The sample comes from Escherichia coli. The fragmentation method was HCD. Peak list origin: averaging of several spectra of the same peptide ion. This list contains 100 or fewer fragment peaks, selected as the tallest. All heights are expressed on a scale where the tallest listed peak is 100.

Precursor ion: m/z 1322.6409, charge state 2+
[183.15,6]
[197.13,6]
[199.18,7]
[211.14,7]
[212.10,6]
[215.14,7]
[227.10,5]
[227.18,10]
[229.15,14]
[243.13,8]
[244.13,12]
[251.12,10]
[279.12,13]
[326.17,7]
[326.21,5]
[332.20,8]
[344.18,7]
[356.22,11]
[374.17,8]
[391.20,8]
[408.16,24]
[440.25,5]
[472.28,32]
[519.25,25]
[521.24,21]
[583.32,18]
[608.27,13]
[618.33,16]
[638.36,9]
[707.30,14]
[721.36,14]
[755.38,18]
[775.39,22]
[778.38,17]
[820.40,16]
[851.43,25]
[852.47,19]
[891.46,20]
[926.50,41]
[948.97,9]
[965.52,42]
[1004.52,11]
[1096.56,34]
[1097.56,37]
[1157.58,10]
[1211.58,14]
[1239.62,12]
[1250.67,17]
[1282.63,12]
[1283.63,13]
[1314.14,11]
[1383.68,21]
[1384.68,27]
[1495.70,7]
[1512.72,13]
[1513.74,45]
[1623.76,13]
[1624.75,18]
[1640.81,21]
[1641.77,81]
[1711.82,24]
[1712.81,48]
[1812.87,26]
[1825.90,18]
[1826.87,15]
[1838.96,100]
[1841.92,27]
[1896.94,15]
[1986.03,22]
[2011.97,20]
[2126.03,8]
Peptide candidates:
  FMELIDALAQETADMPLHVQTDR	almost certain
Formula: C114H182N30O38S2
Theoretical neutral mass: 2643.2673 Da
Intensity explained: 41%
Bonds covered: 16 of 22
Order not shown by the fragments: F1-M2, I5-A7, P16-L17, T21-R23
Annotation: 251.12 [a2], 279.12 [b2], 356.22 [int ELI], 374.17 [y3-NH3], 391.20 [y3], 408.16 [b3], 519.25 [y4], 521.24 [b4], 618.33 [y5], 755.38 [y6], 820.40 [b7], 851.43 [y7-NH3], 965.52 [y8], 1004.52 [b9], 1096.56 [y9], 1097.56 [y9 isotope], 1211.58 [y10], 1282.63 [y11], 1283.63 [y11 isotope], 1314.14 [precursor-NH3 2+], 1383.68 [y12], 1384.68 [y12 isotope], 1495.70 [y13-NH3], 1512.72 [y13], 1623.76 [y14-NH3], 1624.75 [y14-NH3 isotope], 1711.82 [y15], 1712.81 [y15 isotope], 2126.03 [b19]